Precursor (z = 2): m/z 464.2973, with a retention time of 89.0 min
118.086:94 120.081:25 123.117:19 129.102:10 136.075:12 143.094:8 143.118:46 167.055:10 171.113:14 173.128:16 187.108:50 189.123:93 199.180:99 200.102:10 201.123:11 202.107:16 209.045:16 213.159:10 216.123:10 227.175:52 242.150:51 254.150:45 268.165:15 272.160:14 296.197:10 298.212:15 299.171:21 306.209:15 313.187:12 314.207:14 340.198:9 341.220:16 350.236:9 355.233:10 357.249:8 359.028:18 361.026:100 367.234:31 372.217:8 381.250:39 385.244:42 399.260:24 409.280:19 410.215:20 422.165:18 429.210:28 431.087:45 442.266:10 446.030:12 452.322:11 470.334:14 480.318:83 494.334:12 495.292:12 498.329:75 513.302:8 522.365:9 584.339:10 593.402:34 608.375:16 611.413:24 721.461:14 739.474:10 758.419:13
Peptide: LLATVLQAV - 98%
Elemental formula: C43H78N10O12 | Calculated monoisotopic mass: 926.5801 Da | Explained intensity: 53% | Cleavages seen: 7 of 8 | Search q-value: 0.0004 | Measured neutral mass: 926.580 Da | Order taken from the database: none
Fragment annotation: y1 118.086; y2-H2O 171.113; y2 189.123; a2 199.180; b2 227.175; ATV-H2O internal 254.150; ATV internal 272.160; TVL-H2O internal 296.197; b3 298.212; y3-H2O 299.171; LQA internal 313.187; TVL internal 314.207; VLQ internal 341.220; b4-H2O 381.250; LATV internal 385.244; b4 399.260; TVLQ internal 442.266; a5 470.334; b5-H2O 480.318; b5 498.329; b6-H2O 593.402; b6 611.413; b7-H2O 721.461; b7 739.474

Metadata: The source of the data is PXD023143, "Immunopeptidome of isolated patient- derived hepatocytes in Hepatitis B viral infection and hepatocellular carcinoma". The sample was sourced from Homo sapiens. The peptides were not produced by a protease digestion step. Note that the data were acquired on Orbitrap Fusion Lumos with HCD fragmentation.